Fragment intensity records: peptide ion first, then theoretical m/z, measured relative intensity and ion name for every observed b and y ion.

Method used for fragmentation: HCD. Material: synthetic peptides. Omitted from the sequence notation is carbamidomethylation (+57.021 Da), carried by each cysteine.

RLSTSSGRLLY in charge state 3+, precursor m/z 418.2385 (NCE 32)
  182.081 1000 y1
  270.192 190 b2
  295.165 64 y2
  357.224 236 b3
  398.222 289 y7^2
  423.233 755 b8^2
  458.272 206 b4
  479.775 255 b9^2
  536.317 187 b10^2
  545.304 67 b5
  621.372 356 y5
  708.404 497 y6
  795.436 149 y7

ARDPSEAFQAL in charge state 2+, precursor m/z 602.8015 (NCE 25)
  132.102 244 y1
  203.139 562 y2
  228.146 39 b2
  331.198 129 y3
  343.172 57 b3
  364.172 209 b7^2
  437.706 462 b8^2
  478.266 71 y4
  501.736 944 b9^2
  527.257 66 b5
  537.254 1000 b10^2
  656.300 261 b6
  727.337 1000 b7
  874.405 775 b8
  1002.464 971 b9
  1073.501 207 b10

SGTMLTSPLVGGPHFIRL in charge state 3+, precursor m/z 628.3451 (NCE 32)
  132.102 7 y1
  145.061 42 b2
  246.108 420 b3
  288.203 100 y2
  377.149 83 b4
  391.737 16 y6^2
  401.287 66 y3
  420.248 31 y7^2
  448.759 131 y8^2
  490.233 33 b5
  498.293 291 y9^2
  548.355 89 y4
  554.835 71 y10^2
  603.361 1000 y11^2
  646.877 277 y12^2
  685.414 34 y5
  697.401 236 y13^2
  753.943 131 y14^2
  782.467 149 y6
  819.463 40 y15^2
  839.489 191 y7
  896.510 871 y8
  898.498 80 y17^2
  995.578 379 y9
  1108.663 103 y10
  1205.715 192 y11
  1292.747 34 y12

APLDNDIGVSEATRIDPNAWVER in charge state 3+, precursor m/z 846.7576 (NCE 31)
  169.097 303 b2
  175.119 226 y1
  282.181 167 b3
  397.208 143 b4
  626.278 122 b6
  714.373 87 y12^2
  774.389 68 y6
  822.410 273 y14^2
  834.415 52 b16^2
  871.442 1000 y7
  871.945 85 y15^2
  900.455 830 y16^2
  956.997 407 y17^2
  1014.511 203 y18^2
  1071.532 271 y19^2
  1129.046 457 y20^2

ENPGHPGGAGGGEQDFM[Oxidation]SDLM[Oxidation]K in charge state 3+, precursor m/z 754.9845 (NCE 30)
  147.113 313 y1
  244.093 748 b2
  294.148 666 y2
  341.146 64 b3
  378.667 77 y6^2
  398.167 418 b4
  407.232 344 y3
  437.694 211 b10^2
  452.201 283 y7^2
  535.226 368 b5
  559.237 489 b13^2
  573.744 71 y9^2
  609.291 1000 y5
  623.266 69 b14^2
  756.327 645 y6
  817.359 147 b9
  864.864 182 y17^2
  874.380 475 b10
  903.395 544 y7
  931.402 104 b11
  961.904 88 y19^2
  988.423 371 b12
  1010.430 416 y20^2
  1018.422 616 y8
  1117.466 608 b13
  1146.481 204 y9

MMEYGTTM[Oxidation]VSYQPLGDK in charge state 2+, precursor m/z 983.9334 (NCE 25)
  147.113 26 y1
  263.088 160 b2
  319.161 289 y3
  392.131 413 b3
  529.298 1000 y5
  555.194 119 b4
  612.216 31 b5
  657.357 140 y6
  713.263 39 b6
  788.372 441 y14^2
  820.420 134 y7
  852.893 205 y15^2
  907.452 616 y8
  918.413 47 y16^2
  961.346 108 b8
  1006.520 339 y9
  1060.415 177 b9
  1153.556 244 y10
  1254.604 372 y11
  1310.510 36 b11
  1355.651 204 y12
  1412.673 443 y13
  1438.569 170 b12
  1575.736 140 y14

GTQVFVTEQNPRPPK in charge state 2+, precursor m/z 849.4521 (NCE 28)
  287.135 459 b3
  341.218 469 y3
  386.203 277 b4
  533.272 215 b5
  594.372 666 y5
  632.340 241 b6
  656.854 267 y11^2
  706.388 237 y12^2
  708.415 245 y6
  770.418 176 y13^2
  836.474 217 y7
  965.516 273 y8
  1066.564 1000 y9
  1165.632 588 y10
  1312.701 739 y11
  1357.686 342 b12
  1411.769 167 y12

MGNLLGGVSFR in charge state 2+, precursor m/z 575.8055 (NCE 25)
  175.119 50 y1
  189.069 31 b2
  303.112 305 b3
  322.187 42 y2
  409.219 112 y3
  416.196 208 b4
  481.775 15 y9^2
  508.288 34 y4
  529.280 137 b5
  565.309 121 y5
  586.302 13 b6
  622.331 1000 y6
  735.415 678 y7
  848.499 110 y8
  962.542 55 y9
  976.492 12 b10
  1019.563 122 y10

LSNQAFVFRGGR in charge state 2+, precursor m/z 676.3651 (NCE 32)
  175.119 1000 y1
  201.123 237 b2
  289.162 345 y3
  315.166 115 b3
  419.738 83 y7^2
  443.225 141 b4
  455.256 111 y8^2
  514.262 132 b5
  519.286 150 y9^2
  576.307 557 y10^2
  589.309 67 b11^2
  592.331 87 y5
  619.823 625 y11^2
  691.400 141 y6
  838.468 225 y7
  909.505 166 y8
  1177.611 180 b11

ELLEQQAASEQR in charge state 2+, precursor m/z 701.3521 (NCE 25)
  175.119 117 y1
  243.134 1000 b2
  303.178 247 y2
  331.167 2 y6^2
  356.218 263 b3
  395.196 16 y7^2
  432.220 207 y3
  459.225 175 y8^2
  485.261 179 b4
  519.252 750 y4
  523.747 104 y9^2
  580.289 450 y10^2
  590.289 745 y5
  613.319 112 b5
  636.831 38 y11^2
  661.326 830 y6
  741.378 96 b6
  789.385 621 y7
  812.415 97 b7
  883.452 71 b8
  917.444 549 y8
  970.484 19 b9
  1046.486 448 y9
  1099.527 10 b10
  1159.570 167 y10
  1227.585 9 b11

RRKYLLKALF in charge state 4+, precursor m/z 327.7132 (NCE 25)
  157.108 15 b2^2
  166.086 873 y1
  221.156 39 b3^2
  239.822 48 b5^3
  279.170 55 y2
  302.688 41 b4^2
  320.215 44 b7^3
  332.548 34 y8^3
  343.894 386 b8^3
  359.230 180 b5^2
  381.589 456 b9^3
  415.772 233 b6^2
  478.302 311 y4
  479.819 899 b7^2
  498.318 39 y8^2
  515.338 1000 b8^2
  591.386 69 y5
  717.452 18 b5

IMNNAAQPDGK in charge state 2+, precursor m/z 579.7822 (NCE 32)
  147.113 57 y1
  204.134 247 y2
  245.132 198 b2
  319.161 60 y3
  359.175 60 b3
  416.214 1000 y4
  473.218 21 b4
  523.240 27 y10^2
  544.273 121 y5
  615.310 340 y6
  686.347 239 y7
  800.390 187 y8
  914.433 589 y9
  1045.473 153 y10

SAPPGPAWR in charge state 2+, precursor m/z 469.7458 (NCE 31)
  159.076 24 b2
  175.119 23 y1
  256.129 11 b3
  265.148 25 y4^2
  293.658 9 y5^2
  342.185 293 y6^2
  353.182 3 b4
  361.198 3 y2
  390.711 1000 y7^2
  432.235 3 y3
  529.288 37 y4
  586.310 81 y5
  683.362 369 y6
  780.415 78 y7